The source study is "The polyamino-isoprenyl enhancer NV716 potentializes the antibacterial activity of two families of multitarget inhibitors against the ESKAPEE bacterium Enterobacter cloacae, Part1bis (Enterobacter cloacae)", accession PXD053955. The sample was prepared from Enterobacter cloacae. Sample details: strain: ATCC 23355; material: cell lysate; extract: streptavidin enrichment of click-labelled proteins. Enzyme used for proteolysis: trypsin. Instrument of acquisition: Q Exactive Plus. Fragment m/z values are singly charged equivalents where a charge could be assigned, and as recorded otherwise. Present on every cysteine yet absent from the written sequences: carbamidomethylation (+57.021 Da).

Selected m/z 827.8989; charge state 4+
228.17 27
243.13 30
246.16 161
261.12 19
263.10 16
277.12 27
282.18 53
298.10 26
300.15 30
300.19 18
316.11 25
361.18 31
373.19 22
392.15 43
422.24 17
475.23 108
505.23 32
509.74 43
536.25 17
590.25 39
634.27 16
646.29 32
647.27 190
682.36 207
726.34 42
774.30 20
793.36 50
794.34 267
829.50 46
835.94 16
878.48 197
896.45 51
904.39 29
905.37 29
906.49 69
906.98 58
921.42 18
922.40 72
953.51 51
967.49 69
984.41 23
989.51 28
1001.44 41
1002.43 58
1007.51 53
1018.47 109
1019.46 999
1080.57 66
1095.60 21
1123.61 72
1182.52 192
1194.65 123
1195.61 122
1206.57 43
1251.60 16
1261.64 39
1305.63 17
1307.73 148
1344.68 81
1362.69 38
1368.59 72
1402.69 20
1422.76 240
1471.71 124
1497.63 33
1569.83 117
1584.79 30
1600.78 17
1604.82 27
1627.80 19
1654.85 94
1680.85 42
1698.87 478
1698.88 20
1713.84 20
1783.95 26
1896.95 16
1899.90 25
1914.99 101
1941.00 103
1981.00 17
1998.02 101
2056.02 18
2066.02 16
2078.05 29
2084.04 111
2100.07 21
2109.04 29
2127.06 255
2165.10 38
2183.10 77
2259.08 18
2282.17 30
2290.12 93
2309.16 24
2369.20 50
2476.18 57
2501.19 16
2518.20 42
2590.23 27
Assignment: VKPIRDEDGLAIDFEIEGEYPQFGN(deam)NDAR
Probability correct: 0.95
Modified residues: deamidation on N25
Calculated mass: 3307.5633 Da
Bond coverage: 20 of 28
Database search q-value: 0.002
Assignments:
ion	m/z
b2	228.17
internal EI	243.13
y2	246.16
internal YP	261.12
internal DF	263.10
internal FE	277.12
internal EGE-H2O	298.10
internal AID	300.15
internal EGE	316.11
y3	361.18
internal PQF	373.19
internal DFE	392.15
y4	475.23
internal IDFE	505.23
internal YPQF	536.25
y5	590.25
y6	647.27
internal PIRDED	726.34
y7	794.34
y8-H2O	904.39
y8-NH3	905.37
y8	922.40
b8	953.51
y9-NH3	1002.43
y9	1019.46
b10	1123.61
y10	1182.52
b11	1194.65
b12	1307.73
y12	1368.59
b13	1422.76
y13	1497.63
b14	1569.83
b15-H2O	1680.85
b15	1698.87
b17	1941.00
b18-NH3	1981.00
b18	1998.02
b19-H2O	2109.04
b19	2127.06
b20	2290.12